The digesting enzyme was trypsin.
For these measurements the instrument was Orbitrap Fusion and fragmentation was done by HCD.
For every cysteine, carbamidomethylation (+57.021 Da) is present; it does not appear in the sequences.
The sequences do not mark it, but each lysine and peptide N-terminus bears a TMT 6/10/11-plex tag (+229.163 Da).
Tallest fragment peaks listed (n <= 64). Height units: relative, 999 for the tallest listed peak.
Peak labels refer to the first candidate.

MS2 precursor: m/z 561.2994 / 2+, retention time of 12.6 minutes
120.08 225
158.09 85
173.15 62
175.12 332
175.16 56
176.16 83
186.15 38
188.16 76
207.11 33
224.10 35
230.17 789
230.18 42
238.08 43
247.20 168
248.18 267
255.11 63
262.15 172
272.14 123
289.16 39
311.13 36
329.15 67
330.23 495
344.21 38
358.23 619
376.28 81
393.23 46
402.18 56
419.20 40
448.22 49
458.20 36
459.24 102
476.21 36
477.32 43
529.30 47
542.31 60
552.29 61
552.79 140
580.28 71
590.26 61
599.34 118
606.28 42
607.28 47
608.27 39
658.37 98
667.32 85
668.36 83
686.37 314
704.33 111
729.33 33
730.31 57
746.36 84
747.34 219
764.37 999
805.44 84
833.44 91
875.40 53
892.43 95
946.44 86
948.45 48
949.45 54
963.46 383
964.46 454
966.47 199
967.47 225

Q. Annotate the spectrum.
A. 175.12 y1, 289.16 y2, 580.28 y5, 667.32 y6, 764.37 y7, 358.23 b1, 542.31 b3, 599.34 b4, 686.37 b5, 833.44 b6, 158.09 y1-NH3, 272.14 y2-NH3, 419.20 y3-NH3, 746.36 y7-H2O, 747.34 y7-NH3, 668.36 b5-H2O, 330.23 a1, 658.37 a5, 805.44 a6, 552.29 parent-H2O^2+, 552.79 parent-NH3^2+, 329.15 PSGS internal, 476.21 PSGSF internal, 590.26 PSGSFN internal, 120.08 imm(F), 230.17 intact tag

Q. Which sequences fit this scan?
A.
  QPSGSFNR: 99%

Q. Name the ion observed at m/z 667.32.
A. The ion observed at m/z 667.32 is y6. It represents the last 6 residues (SGSFNR), charge 1+.

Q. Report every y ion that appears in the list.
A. y1, y2, y5, y6 and y7.